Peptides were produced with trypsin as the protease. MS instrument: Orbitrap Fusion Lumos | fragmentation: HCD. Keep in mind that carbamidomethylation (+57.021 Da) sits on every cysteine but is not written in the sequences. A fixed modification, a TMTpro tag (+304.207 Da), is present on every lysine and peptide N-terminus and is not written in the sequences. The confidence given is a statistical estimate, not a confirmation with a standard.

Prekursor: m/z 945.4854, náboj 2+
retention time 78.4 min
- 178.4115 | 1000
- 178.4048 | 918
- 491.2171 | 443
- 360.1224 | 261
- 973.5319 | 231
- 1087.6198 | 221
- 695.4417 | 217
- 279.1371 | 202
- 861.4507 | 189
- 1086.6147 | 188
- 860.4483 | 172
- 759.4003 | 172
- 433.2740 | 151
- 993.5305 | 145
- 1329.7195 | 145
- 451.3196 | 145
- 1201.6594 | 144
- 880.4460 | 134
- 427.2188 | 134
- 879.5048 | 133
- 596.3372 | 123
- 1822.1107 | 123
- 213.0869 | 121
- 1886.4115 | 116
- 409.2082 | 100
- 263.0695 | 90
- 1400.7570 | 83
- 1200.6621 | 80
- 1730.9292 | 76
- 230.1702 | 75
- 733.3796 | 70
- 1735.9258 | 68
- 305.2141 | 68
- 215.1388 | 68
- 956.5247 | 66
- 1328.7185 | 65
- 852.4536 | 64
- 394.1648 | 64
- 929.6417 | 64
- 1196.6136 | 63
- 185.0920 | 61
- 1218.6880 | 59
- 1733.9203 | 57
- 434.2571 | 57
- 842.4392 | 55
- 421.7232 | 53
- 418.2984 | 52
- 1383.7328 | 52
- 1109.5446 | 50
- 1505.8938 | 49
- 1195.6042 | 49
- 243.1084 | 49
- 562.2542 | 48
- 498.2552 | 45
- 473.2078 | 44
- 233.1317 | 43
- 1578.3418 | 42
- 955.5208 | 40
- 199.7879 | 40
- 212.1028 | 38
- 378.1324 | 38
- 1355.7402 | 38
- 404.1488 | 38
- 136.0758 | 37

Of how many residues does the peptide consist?
The peptide is 13 residues long.

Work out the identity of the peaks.
y4: 491.2171
int(PDM(ox)): 360.1224
b5: 973.5319
b6 iso1: 1087.6198
y2: 279.1371
b4 iso1: 861.4507
b6: 1086.6147
b4: 860.4483
b3: 759.4003
b1: 433.2740
y4-CH4SO: 427.2188
b2: 596.3372
b7: 1200.6621
cleaved tag: 305.2141
y2-CH4SO: 215.1388
b8: 1328.7185
y3: 394.1648
b4-H2O: 842.4392
y5: 562.2542
y5-CH4SO: 498.2552
y4-H2O: 473.2078
b5-H2O: 955.5208
imm(Y): 136.0758

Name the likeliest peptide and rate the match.
QYYTLLNQAPDM(ox)L - 99%